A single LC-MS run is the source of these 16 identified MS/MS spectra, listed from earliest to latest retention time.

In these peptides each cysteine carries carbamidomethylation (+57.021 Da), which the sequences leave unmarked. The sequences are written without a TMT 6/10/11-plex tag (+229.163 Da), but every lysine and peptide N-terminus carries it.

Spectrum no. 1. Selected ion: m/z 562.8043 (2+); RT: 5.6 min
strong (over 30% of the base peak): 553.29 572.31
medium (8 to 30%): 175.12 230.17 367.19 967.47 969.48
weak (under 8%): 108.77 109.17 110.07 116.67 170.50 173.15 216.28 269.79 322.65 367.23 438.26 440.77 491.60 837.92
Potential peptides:
1. HADPTAQR, 90%
Modified residues: only the fixed ones; Elemental formula: C44[13C]4H78N15[15N]O15; Calculated mass: 1123.5937 Da; Error: +0.3 ppm
Fragment ions: immonium H 110.07; y1 175.12; intact tag 230.17; b5-H2O^2 367.19; b1 367.23; b2 438.26; b3 553.29; y5 572.31

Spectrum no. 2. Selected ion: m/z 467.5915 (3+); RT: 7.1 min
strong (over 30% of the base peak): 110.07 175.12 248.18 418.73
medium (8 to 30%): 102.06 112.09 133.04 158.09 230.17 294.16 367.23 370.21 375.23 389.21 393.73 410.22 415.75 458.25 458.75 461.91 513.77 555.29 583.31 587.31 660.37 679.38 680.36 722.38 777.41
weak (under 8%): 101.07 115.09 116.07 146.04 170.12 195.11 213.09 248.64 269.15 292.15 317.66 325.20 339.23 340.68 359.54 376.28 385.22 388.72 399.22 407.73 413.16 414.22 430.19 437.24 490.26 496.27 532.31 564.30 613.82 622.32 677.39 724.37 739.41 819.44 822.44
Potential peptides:
1. RYQHPDTVR, 99%
Modified residues: only the fixed ones; Elemental formula: C58[13C]4H98N19[15N]O17; Calculated mass: 1399.7523 Da; Error: +0.2 ppm
Fragment ions: immonium Q 101.07; immonium H 110.07; immonium R-NH3 112.09; y1-NH3 158.09; y1 175.12; intact tag 230.17; y5^2 294.16; y3 375.23; b4-NH3^2 399.22; b4^2 407.73; parent-NH3^3 461.91; y4 490.26; b6^2 513.77; b2-NH3 532.31; b7-H2O^2 555.29; b7^2 564.30; y5 587.31; b8^2 613.82; b3-NH3 660.37; b3 677.39; y6 724.37

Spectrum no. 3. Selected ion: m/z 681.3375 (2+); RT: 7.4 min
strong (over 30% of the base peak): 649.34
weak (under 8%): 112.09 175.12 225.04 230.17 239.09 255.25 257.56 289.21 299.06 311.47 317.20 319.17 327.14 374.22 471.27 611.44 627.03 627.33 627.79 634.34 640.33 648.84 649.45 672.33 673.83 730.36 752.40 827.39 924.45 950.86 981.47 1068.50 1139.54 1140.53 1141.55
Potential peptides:
1. SGPPPSSGM[+15.9949]SGR, 90%
Modified residues: oxidation on M9; Elemental formula: C52[13C]4H93N16[15N]O20S; Calculated mass: 1360.6608 Da; Error: -0.3 ppm
Fragment ions: immonium R-NH3 112.09; y1 175.12; intact tag 230.17; a1 289.21; b1 317.20; y3 319.17; b2 374.22; b3 471.27; parent-CH4SO^2 649.34; parent-H2O^2 672.33; b6 752.40; y10-CH4SO 924.45; y11-CH4SO 981.47

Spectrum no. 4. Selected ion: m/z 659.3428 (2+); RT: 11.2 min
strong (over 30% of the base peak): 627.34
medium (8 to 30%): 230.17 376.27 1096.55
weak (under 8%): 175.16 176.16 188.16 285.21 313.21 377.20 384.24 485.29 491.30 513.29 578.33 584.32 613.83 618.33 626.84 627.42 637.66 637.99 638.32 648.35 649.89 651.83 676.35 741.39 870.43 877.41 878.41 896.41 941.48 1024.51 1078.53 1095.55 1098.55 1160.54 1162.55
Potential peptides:
1. M[+15.9949]AEYSDK, 90%
Modified residues: oxidation on M1; Elemental formula: C51[13C]8H94N10[15N]2O19S; Calculated mass: 1316.6688 Da; Error: +1.7 ppm
Fragment ions: intact tag 230.17; y1 376.27; b1 377.20; b2-CH4SO 384.24; y2 491.30; b3-CH4SO 513.29; y3 578.33; parent-CH4SO^2 627.34; b4-CH4SO 676.35; y4 741.39; y5 870.43; b6-CH4SO 878.41; y6 941.48

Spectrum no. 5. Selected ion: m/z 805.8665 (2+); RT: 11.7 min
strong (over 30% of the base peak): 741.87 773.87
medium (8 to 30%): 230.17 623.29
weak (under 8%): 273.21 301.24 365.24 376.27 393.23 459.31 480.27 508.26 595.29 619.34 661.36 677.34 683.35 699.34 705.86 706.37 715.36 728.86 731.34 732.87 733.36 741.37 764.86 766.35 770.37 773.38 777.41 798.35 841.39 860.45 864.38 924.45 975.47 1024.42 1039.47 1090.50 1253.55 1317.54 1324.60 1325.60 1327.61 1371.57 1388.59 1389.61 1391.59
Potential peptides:
1. YDDM[+15.9949]ASCM[+15.9949]K, 90%
Modified residues: oxidation on M4 and oxidation on M8; Elemental formula: C60[13C]8H109N13[15N]2O23S3; Calculated mass: 1609.7192 Da; Error: -0.5 ppm; From protein: 14-3-3 protein zeta (YWHAZ, Q5ZKC9)
Fragment ions: intact tag 230.17; a1 365.24; y1 376.27; b1 393.23; y2-CH4SO 459.31; a2 480.27; b2 508.26; a3 595.29; y3-CH4SO 619.34; b3 623.29; y3 683.35; y4-CH4SO 706.37; y4 770.37; parent-CH4SO^2 773.87; y5-CH4SO 777.41; y5 841.39; y6-CH4SO 924.45; b7-CH4SO 1024.42; y7-CH4SO 1039.47

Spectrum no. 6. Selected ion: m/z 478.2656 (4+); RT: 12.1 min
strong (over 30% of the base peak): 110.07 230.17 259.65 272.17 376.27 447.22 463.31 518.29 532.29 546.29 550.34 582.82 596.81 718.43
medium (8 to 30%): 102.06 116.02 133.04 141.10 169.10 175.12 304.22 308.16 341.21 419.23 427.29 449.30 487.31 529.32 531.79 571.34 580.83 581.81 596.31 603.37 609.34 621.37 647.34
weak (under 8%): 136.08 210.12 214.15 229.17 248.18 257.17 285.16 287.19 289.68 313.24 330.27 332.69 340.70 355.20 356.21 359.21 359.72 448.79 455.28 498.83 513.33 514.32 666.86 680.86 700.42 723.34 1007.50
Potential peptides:
1. GCVCKEPASSK, 99%
Modified residues: only the fixed ones; Elemental formula: C72[13C]12H143N18[15N]3O24S2; Calculated mass: 1909.0370 Da; Error: -1.9 ppm
Fragment ions: immonium E 102.06; immonium C(cam) 133.04; internal PA-CO 141.10; internal PA 169.10; intact tag 230.17; b1 287.19; y5^2 359.72; y1 376.27; a2 419.23; b2 447.22; y2 463.31; internal KE 487.31; a3 518.29; b5^2 532.29; b3 546.29; y3 550.34; b6^2 596.81; y4-H2O 603.37; y4 621.37; internal CKE 647.34; b8^2 680.86; y5-H2O 700.42; y5 718.43

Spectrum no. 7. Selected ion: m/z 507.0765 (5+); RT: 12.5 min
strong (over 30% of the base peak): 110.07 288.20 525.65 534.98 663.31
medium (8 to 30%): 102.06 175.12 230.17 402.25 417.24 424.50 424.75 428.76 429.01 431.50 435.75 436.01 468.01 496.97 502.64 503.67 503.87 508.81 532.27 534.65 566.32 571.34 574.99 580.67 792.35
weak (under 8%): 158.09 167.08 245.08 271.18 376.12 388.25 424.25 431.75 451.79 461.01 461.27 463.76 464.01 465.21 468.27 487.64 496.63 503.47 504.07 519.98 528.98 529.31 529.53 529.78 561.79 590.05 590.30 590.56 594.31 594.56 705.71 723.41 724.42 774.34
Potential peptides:
1. KSEVNDKNHEMDEIR, 99%
Modified residues: only the fixed ones; Elemental formula: C98[13C]12H182N27[15N]3O35S; Calculated mass: 2530.3418 Da; Error: +1.7 ppm; From protein: Structural maintenance of chromosomes protein (SMC1, Q8AWB7)
Fragment ions: immonium E 102.06; immonium H 110.07; y1-NH3 158.09; y1 175.12; intact tag 230.17; internal DE 245.08; y2-NH3 271.18; y2 288.20; internal EMD 376.12; b3^2 402.25; y3 417.24; b4^2 451.79; y7^2 465.21; b7^3 496.97; parent-H2O^5 503.47; parent-NH3^5 503.67; parent-NH3^5 isotope 503.87; parent-NH3^5 2nd isotope 504.07; b5^2 508.81; y4 532.27; b8^3 534.98; b6^2 566.32; b9^3 580.67; y5 663.31; b12^3 705.71; y6-H2O 774.34; y6 792.35

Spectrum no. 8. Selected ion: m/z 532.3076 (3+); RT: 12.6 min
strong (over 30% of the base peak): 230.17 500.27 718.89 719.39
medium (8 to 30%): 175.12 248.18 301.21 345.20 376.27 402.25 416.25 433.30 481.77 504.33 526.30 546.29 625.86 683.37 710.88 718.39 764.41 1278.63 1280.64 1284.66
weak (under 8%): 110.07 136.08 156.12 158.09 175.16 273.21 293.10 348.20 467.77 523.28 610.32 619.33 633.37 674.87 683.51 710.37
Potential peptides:
1. DKEMEAGK, 99%
Modified residues: only the fixed ones; Elemental formula: C60[13C]12H122N13[15N]3O21S; Calculated mass: 1593.9005 Da; Error: +0.3 ppm; From protein: SWI/SNF related BAF chromatin remodeling complex subunit C1 (SMARCC1, A0A8V1ADU0)
Fragment ions: intact tag 230.17; b1 345.20; y1 376.27; b3^2 416.25; y2 433.30; b4^2 481.77; y3 504.33; parent-H2O^3 526.30; b5^2 546.29; b7^2 610.32; y7^2 625.86; y4 633.37; y5 764.41

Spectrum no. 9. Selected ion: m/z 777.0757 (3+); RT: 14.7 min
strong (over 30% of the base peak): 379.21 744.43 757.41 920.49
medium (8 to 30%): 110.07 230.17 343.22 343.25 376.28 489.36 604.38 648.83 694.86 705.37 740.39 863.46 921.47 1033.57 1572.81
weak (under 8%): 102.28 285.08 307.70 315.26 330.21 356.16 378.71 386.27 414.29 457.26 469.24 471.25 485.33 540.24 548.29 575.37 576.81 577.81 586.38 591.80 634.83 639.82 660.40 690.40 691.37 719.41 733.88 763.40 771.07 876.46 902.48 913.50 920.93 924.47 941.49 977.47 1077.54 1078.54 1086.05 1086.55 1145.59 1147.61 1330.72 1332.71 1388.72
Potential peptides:
1. RQQDPSPGSNLGSGDDLK, 99%
Modified residues: only the fixed ones; Elemental formula: C91[13C]8H163N27[15N]2O35; Calculated mass: 2328.2075 Da; Error: -1.0 ppm; From protein: Core-binding factor subunit beta (RCJMB04_3c8, Q5ZM50)
Fragment ions: intact tag 230.17; internal PGSN 356.16; y1 376.28; b4^2 379.21; b1 386.27; internal PGSNL 469.24; b6^2 471.25; y2 489.36; internal PSPGSN 540.24; b8^2 548.29; y3-H2O 586.38; b9^2 591.80; y3 604.38; b10-H2O^2 639.82; b10^2 648.83; y12^2 694.86; b11^2 705.37; y4 719.41; b12^2 733.88; b4-NH3 740.39; b4 757.41; parent-H2O^3 771.07; y6 863.46; y7-H2O 902.48; a6 913.50; y7 920.49; b16^2 920.93; b6-NH3 924.47; b6 941.49; b17^2 977.47; y8 1033.57; b8-NH3 1078.54; y9 1147.61; y12 1388.72; y14 1572.81

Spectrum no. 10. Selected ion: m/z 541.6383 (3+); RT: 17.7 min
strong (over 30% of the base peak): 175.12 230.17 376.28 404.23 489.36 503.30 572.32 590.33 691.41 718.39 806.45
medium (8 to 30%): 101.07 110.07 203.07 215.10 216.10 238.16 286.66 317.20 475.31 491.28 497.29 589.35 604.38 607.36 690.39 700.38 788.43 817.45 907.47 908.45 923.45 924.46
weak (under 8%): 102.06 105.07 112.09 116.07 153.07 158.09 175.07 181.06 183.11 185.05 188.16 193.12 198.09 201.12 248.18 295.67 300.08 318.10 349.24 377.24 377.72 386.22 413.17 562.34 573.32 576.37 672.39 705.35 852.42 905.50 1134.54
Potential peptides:
1. SSVSQVDSDLK, 99%
Modified residues: only the fixed ones; Elemental formula: C63[13C]8H121N15[15N]2O25; Calculated mass: 1621.8929 Da; Error: +0.1 ppm; From protein: Cytoskeleton associated protein 4 (A0A8V0YFA7)
Fragment ions: immonium Q 101.07; internal DS-CO 175.07; internal DS-H2O 185.05; internal SQ-H2O 198.09; internal DS 203.07; internal VD 215.10; internal SQ 216.10; intact tag 230.17; b1 317.20; y1 376.28; b2-H2O 386.22; b2 404.23; a3 475.31; y2 489.36; b3 503.30; a4 562.34; b4-H2O 572.32; b4 590.33; y3 604.38; a5 690.39; y4 691.41; b5-H2O 700.38; b5 718.39; y5-H2O 788.43; y5 806.45; b6 817.45; b9 1134.54

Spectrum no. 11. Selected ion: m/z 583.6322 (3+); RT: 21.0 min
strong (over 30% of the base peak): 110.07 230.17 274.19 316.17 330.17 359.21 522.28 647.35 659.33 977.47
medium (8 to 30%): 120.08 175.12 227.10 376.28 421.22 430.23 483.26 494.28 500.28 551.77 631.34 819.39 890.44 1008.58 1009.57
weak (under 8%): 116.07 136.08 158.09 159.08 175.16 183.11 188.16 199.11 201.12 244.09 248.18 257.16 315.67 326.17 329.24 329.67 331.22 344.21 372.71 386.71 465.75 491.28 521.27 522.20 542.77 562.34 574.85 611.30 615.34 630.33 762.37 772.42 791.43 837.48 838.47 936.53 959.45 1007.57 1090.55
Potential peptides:
1. EYHISAGDFPEVR, 99%
Modified residues: only the fixed ones; Elemental formula: C76[13C]4H118N19[15N]O24; Calculated mass: 1747.8732 Da; Error: +0.9 ppm; From protein: EH domain containing 4 (EHD4, F1NV47)
Fragment ions: immonium H 110.07; immonium F 120.08; immonium Y 136.08; y1-NH3 158.09; internal SA 159.08; y1 175.12; internal IS-H2O 183.11; internal PE-CO 199.11; internal IS 201.12; internal PE 227.10; intact tag 230.17; internal AGD 244.09; y2-NH3 257.16; y2 274.19; internal PEV 326.17; b3^2 330.17; a1 331.22; b1 359.21; b4^2 386.71; b5-H2O^2 421.22; b5^2 430.23; b6^2 465.75; y4-NH3 483.26; a2 494.28; y4 500.28; b2 522.28; b8-H2O^2 542.77; b8^2 551.77; y5-NH3 630.33; a3 631.34; y5 647.35; b3 659.33; y6 762.37; b4 772.42; y7 819.39; y8 890.44; y9-H2O 959.45; y9 977.47; y10 1090.55

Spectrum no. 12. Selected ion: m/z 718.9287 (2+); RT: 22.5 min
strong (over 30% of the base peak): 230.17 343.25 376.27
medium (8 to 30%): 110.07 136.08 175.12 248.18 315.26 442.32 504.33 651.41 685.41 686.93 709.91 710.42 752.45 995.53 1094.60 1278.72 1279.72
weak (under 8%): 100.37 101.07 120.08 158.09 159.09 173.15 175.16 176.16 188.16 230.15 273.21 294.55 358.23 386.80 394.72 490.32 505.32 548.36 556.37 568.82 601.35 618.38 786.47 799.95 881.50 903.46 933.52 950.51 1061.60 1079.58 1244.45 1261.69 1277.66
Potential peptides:
1. LVNETFQK, 99%
Modified residues: only the fixed ones; Elemental formula: C60[13C]8H111N13[15N]2O18; Calculated mass: 1435.8441 Da; Error: -0.8 ppm
Fragment ions: immonium Q 101.07; immonium F 120.08; intact tag 230.17; a1 315.26; b1 343.25; y1 376.27; b2 442.32; y2 504.33; b3 556.37; y3 651.41; b4 685.41; parent-NH3^2 710.42; y4 752.45; b5 786.47; y5 881.50; b6 933.52; y6 995.53; b7 1061.60; y7 1094.60

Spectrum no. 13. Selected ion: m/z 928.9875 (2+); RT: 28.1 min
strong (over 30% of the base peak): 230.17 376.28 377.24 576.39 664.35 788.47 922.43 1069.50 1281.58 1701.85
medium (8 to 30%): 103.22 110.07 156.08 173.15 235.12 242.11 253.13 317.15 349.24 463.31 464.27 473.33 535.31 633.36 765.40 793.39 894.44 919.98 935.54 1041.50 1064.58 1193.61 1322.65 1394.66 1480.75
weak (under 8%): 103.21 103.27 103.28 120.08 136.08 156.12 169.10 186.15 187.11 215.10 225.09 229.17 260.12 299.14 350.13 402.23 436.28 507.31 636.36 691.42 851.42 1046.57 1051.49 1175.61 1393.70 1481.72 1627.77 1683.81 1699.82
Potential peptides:
1. FSAEEEFPDLSK, 99%
Modified residues: only the fixed ones; Elemental formula: C79[13C]8H131N15[15N]2O27; Calculated mass: 1855.9609 Da; Error: -0.3 ppm; From protein: Creatine kinase M-type (CKM, P00565)
Fragment ions: immonium F 120.08; intact tag 230.17; a1 349.24; y1 376.28; b1 377.24; a2 436.28; y2 463.31; b2 464.27; a3 507.31; b3 535.31; y3 576.39; a4 636.36; b4 664.35; y4 691.42; y5 788.47; b5 793.39; a6 894.44; parent-H2O^2 919.98; b6 922.43; y6 935.54; a7 1041.50; y7-H2O 1046.57; b7-H2O 1051.49; y7 1064.58; b7 1069.50; y8-H2O 1175.61; b9 1281.58; y10 1393.70; b10 1394.66

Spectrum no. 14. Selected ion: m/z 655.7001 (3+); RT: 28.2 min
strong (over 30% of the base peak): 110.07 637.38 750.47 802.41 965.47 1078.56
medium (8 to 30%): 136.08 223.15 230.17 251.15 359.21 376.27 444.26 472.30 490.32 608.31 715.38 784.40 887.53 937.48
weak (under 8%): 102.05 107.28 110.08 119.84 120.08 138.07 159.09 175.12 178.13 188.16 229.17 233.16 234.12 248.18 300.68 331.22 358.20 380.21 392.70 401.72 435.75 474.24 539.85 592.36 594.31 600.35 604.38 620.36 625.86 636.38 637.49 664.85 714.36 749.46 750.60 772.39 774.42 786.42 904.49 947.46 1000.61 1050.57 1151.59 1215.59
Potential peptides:
1. EIQDSYLHLFNK, 99%
Modified residues: only the fixed ones; Elemental formula: C85[13C]8H143N19[15N]2O25; Calculated mass: 1964.0773 Da; Error: +0.6 ppm; From protein: Phosphatidylinositol-3,4,5-trisphosphate dependent Rac exchange factor 1 (PREX1, A0A8V0ZX63)
Fragment ions: immonium E 102.05; immonium H 110.07; immonium F 120.08; immonium Y 136.08; internal LH-CO 223.15; intact tag 230.17; internal LH 251.15; a1 331.22; b1 359.21; y1 376.27; y5-NH3^2 435.75; y5^2 444.26; b2 472.30; y2 490.32; b3 600.35; b8^2 608.31; y3-NH3 620.36; y8^2 625.86; y3 637.38; b9^2 664.85; b4 715.38; y4 750.47; a5 774.42; b5-H2O 784.40; b5 802.41; y5 887.53; a6 937.48; b6-H2O 947.46; b6 965.47; y6 1000.61; a7 1050.57; b7 1078.56

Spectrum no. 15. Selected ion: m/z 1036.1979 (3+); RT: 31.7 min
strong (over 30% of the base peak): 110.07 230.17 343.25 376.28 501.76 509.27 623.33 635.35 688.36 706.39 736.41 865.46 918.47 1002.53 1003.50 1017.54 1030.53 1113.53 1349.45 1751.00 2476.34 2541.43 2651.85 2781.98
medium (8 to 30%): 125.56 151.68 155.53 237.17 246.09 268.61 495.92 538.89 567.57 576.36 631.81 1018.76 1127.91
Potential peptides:
1. IYEAPDVMNLSQWSLQHEISCK, 90%
Modified residues: only the fixed ones; Elemental formula: C132[13C]8H218N32[15N]2O41S2; Calculated mass: 3105.5669 Da; Error: +1.6 ppm; From protein: SEH1 like nucleoporin (SEH1L, A0A8V0X4F6)
Fragment ions: immonium H 110.07; intact tag 230.17; internal MN 246.09; b1 343.25; y1 376.28; y6^2 501.76; y3 623.33; b3 635.35; b4 706.39; y4 736.41; y5 865.46; b6 918.47; y6 1002.53; b7 1017.54; parent-NH3^3 1030.53

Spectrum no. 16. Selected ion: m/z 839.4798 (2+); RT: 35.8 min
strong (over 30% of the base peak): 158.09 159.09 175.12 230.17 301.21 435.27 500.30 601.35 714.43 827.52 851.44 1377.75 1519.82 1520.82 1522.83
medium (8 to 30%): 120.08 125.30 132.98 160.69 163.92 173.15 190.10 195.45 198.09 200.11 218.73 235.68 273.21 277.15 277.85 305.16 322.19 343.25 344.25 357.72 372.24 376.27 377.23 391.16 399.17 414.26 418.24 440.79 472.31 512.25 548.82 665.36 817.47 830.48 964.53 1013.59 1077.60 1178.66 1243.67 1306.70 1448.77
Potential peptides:
1. AAQTLLWTELFR, 99%
Modified residues: only the fixed ones; Elemental formula: C76[13C]4H125N18[15N]O20; Calculated mass: 1676.9453 Da; Error: -0.1 ppm; From protein: NADH dehydrogenase [ubiquinone] iron-sulfur protein 8, mitochondrial (NDUFS8, A0A8V0ZIP4)
Fragment ions: immonium F 120.08; y1-NH3 158.09; immonium W 159.09; y1 175.12; intact tag 230.17; a1 273.21; b1 301.21; y2-NH3 305.16; y2 322.19; a2 344.25; b2 372.24; y3-NH3 418.24; y3 435.27; a3 472.31; b3 500.30; b4 601.35; y5 665.36; b5 714.43; b6 827.52; parent-H2O^2 830.48; y6 851.44; y7 964.53; b7 1013.59; y8 1077.60; y9 1178.66; b9 1243.67; y10 1306.70; y11 1377.75

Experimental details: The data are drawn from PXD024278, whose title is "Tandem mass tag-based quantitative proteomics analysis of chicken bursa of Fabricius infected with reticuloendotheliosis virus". The material is from Gallus gallus. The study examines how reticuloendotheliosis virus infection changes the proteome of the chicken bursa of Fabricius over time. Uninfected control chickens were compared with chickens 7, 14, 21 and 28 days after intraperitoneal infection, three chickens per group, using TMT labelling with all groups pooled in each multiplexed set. The proteins were cleaved with trypsin. Tandem mass spectra were obtained on Q Exactive Plus by means of HCD fragmentation.